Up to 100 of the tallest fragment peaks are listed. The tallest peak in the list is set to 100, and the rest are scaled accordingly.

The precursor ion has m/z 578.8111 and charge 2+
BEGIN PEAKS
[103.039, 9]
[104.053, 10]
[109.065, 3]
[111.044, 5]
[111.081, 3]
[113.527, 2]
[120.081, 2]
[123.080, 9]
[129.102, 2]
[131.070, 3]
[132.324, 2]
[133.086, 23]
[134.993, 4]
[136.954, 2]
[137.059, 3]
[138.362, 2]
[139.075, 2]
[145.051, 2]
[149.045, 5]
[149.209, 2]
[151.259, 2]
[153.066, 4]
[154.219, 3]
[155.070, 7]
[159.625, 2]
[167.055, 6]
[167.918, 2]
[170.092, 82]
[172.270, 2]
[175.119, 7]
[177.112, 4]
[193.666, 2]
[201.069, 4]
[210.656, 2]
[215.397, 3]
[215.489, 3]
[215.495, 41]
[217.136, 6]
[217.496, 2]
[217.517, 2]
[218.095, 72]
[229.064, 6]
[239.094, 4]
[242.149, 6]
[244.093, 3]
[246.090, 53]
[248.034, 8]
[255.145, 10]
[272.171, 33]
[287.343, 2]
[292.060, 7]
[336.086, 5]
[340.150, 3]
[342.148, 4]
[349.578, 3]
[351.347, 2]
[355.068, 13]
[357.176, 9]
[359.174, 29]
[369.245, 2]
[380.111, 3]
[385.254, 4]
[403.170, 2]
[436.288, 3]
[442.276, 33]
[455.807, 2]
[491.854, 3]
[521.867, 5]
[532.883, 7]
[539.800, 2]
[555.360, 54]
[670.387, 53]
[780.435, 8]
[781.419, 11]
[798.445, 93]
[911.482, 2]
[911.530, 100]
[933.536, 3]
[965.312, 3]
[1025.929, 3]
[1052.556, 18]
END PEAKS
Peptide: NMLQDLGLPR
Probability: 0.99
Alternatives: nothing close
Mods: none; Chemical formula: C49H85N15O15S; Calculated monoisotopic mass: 1155.6070 Da; Precursor mass error: +0.5 ppm; Explained intensity: 62%; Bonds covered: 8 of 9; Protein match: Slr0058 protein (slr0058, Q55149); Location: 106-115; Taxon: Synechocystis sp.; Precursor neutral mass: 1155.608 Da; Residues whose order the peaks leave open: N1-M2
Annotated peaks:
mz,ion
104.053,Imm-M
175.119,y1
218.095,a2
229.064,b2-NH3
242.149,int LQ
244.093,int QD
246.090,b2
255.145,y2-NH3
272.171,y2
342.148,b3-NH3
357.176,int LQD
359.174,b3
385.254,y3
442.276,y4
555.360,y5
670.387,y6
780.435,y7-H2O
781.419,y7-NH3
798.445,y7
911.530,y8

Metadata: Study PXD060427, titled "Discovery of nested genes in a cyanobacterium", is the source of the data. The specimen is from Synechocystis sp. PCC 6803. The study combined ribosome profiling and deep proteomics to identify nested genes in the cyanobacterium Synechocystis sp. PCC 6803. FLAG-tagged proteins, including nested-gene products and their host-gene products, with sfGFP-FLAG as control, were expressed from a rhamnose-inducible plasmid and subjected to anti-FLAG co-immunoprecipitation in triplicate. Sample conditions: strain: PCC 6803 wild type; material: cells; genotype: wild type carrying rhamnose-inducible FLAG-tagged protein plasmid; medium: CD medium, high-density cultivation; time: 24 h after rhamnose induction; extract: anti-FLAG co-immunoprecipitation eluate. Protease: trypsin. Acquisition instrument: Q Exactive HF. Fragment peaks have been charge-reduced to 1+ wherever their charge could be determined.